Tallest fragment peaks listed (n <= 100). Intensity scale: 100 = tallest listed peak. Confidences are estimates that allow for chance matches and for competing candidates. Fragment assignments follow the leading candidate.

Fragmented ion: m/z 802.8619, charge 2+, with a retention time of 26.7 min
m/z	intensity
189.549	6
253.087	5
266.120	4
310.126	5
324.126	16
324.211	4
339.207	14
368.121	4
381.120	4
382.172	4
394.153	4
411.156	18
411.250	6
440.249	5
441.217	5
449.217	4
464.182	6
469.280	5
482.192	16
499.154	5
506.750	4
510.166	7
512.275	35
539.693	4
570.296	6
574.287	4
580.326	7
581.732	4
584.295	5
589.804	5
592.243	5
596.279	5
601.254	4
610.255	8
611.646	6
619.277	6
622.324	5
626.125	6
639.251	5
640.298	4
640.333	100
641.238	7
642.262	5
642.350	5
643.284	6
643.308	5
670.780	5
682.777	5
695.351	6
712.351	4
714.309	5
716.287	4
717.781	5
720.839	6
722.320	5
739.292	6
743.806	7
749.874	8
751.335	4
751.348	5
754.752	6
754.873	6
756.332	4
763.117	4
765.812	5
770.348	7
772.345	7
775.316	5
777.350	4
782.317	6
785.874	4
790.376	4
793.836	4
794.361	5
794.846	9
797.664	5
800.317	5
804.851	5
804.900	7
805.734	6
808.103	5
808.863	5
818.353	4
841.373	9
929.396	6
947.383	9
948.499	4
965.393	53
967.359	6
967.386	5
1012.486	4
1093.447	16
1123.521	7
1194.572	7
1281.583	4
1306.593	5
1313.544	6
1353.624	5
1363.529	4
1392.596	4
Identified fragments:
  253.087 y2
  324.126 y3
  411.156 y4
  482.192 y5
  610.255 y6
  739.292 y7
  965.393 y9
  1093.447 y10
  512.275 b5
  640.333 b6
  1123.521 b10
  1194.572 b11
  1281.583 b12
  464.182 y5-H2O
  592.243 y6-H2O
  947.383 y9-H2O
  622.324 b6-H2O
  794.361 precursor-NH3++
Candidate sequences:
* TEAPIQPEEQASASM(ox) (99%)
PTMs: oxidation on M15
Molecular formula: C65H105N17O28S
Theoretical neutral mass: 1603.7036 Da
Share of listed intensity explained: 43%
Backbone bonds with an ion: 8 of 14
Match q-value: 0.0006
Protein's organism: Bos taurus
Specificity: one end was not made by the enzyme

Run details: The sample was taken from Bos taurus. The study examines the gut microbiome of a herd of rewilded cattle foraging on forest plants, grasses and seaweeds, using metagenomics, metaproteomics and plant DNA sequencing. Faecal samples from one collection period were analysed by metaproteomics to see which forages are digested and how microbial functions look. Conditions of this sample: material: feces; setting: rewilded free-ranging herd, forest and coastal foraging; extract: microbial cell protein, in-gel tryptic digest. The proteins underwent trypsin digestion. Tandem mass spectra were obtained on timsTOF Pro.